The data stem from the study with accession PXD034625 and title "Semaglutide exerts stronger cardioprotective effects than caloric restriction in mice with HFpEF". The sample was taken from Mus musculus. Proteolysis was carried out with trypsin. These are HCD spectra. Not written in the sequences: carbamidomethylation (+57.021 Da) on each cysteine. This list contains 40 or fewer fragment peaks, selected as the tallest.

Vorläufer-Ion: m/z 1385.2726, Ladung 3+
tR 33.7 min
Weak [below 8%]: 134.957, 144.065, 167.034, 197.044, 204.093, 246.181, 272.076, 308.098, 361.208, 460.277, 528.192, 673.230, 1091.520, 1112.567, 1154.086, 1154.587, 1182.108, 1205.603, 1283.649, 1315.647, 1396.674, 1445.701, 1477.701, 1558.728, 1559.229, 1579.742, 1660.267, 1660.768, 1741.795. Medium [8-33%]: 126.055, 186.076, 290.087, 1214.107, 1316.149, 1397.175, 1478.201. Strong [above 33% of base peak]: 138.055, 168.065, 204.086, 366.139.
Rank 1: unknown